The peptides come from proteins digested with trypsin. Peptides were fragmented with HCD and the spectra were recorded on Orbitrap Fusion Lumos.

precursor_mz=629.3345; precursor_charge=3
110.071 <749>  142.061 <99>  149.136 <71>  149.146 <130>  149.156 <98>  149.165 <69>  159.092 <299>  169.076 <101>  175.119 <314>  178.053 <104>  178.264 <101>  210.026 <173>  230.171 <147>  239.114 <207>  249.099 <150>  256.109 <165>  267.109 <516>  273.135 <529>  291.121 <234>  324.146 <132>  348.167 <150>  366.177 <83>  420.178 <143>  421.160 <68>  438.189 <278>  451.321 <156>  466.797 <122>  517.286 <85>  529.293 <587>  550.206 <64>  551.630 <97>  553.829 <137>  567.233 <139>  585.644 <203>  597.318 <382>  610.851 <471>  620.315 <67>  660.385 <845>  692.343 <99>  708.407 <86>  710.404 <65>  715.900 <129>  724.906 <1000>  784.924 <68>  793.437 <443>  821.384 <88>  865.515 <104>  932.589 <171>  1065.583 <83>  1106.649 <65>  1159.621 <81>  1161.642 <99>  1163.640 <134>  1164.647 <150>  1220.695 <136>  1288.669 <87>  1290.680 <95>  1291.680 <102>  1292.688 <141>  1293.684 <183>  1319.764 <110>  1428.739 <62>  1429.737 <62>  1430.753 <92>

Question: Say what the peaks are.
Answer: y_1 175.119; y_5 932.589; y_5²⁺ 466.797; y_7 1106.649; y_7²⁺ 553.829; y_8 1220.695; y_8²⁺ 610.851; y_9 1319.764; y_9²⁺ 660.385; y_10²⁺ 724.906; y_11²⁺ 793.437; y_11³⁺ 529.293; b_3 438.189; b_4 567.233; y_10-H2O²⁺ 715.900; y_11-NH3²⁺ 784.924; b_3-H2O 420.178; b_3-NH3 421.160; b_4-NH3 550.206; a_2 273.135; HE-CO internal 239.114; HE-H2O internal 249.099; HE internal 267.109; WH internal 324.146; HEV-H2O internal 348.167; HEV internal 366.177; immonium H 110.071; immonium W 159.092

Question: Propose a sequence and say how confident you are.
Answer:
#1 NWHEVNSSPVK[TMTpro]ER: 0.99